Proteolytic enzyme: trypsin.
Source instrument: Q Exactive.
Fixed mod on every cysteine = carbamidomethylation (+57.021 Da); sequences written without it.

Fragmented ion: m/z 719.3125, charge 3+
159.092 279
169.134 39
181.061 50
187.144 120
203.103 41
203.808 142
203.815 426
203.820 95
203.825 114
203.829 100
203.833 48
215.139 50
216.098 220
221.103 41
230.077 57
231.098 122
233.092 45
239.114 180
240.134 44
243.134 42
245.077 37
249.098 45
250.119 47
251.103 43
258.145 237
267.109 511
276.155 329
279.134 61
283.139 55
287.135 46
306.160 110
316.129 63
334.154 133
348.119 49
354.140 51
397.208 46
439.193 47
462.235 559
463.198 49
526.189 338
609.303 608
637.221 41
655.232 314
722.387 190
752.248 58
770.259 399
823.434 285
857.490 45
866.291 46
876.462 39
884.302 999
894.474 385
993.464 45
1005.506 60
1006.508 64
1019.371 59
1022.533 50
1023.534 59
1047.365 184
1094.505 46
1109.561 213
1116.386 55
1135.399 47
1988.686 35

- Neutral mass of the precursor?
  By the relation M = (m/z − 1.00728) × 3, M is 2154.916 Da.

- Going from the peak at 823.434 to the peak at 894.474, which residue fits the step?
  The gap comes to 71.040. The residue that fits is alanine (A), residue mass 71.037.

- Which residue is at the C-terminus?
  Lysine, written K.

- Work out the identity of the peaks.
  y2 276.155
y3 462.235
y4 609.303
y5 722.387
y6 823.434
y7 894.474
y8 1022.533
y9 1109.561
b2 267.109
b3 354.140
b5 526.189
b6 655.232
b7 770.259
b8 884.302
b9 1047.365
y2-H2O 258.145
y7-H2O 876.462
y8-NH3 1005.506
b2-H2O 249.098
b6-H2O 637.221
b7-H2O 752.248
b8-H2O 866.291
b10-H2O 1116.386
a2 239.114
a9 1019.371
TI-CO internal 187.144
TI internal 215.139
SQ internal 216.098
DN internal 230.077
YS-H2O internal 233.092
DE internal 245.077
YS internal 251.103
SQA internal 287.135
FW-CO internal 306.160
WE internal 316.129
FW internal 334.154
FWE internal 463.198
imm W 159.092
y8-NH3 isotope 1006.508
y8 isotope 1023.534

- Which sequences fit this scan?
  HESGDEDNYSQATIFWEK
Confidence: 99%